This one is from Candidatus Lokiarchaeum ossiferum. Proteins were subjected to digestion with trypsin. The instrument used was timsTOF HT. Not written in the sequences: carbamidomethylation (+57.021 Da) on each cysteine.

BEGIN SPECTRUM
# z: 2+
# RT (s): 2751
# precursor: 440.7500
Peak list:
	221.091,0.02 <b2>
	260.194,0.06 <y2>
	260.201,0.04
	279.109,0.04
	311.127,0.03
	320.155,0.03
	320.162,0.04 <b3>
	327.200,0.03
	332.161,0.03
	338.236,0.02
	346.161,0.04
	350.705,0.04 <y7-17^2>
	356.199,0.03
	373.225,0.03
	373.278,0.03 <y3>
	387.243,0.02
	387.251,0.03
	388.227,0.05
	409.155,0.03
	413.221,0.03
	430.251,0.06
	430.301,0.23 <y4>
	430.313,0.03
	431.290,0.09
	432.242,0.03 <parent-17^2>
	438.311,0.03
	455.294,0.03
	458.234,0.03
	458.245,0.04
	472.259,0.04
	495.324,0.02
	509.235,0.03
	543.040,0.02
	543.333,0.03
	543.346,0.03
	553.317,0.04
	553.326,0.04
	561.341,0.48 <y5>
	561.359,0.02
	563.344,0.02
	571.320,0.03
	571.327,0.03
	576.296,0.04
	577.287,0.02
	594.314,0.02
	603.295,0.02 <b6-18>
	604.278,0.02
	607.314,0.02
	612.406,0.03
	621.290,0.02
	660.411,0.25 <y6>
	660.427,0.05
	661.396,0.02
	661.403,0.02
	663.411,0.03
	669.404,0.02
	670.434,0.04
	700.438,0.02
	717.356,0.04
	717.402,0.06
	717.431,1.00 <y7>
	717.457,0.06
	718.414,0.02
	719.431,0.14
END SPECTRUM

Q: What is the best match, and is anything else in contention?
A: YGVMGLLK (99%)

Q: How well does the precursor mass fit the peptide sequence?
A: The calculated value is m/z 440.7517, and the resulting error is -3.8 ppm.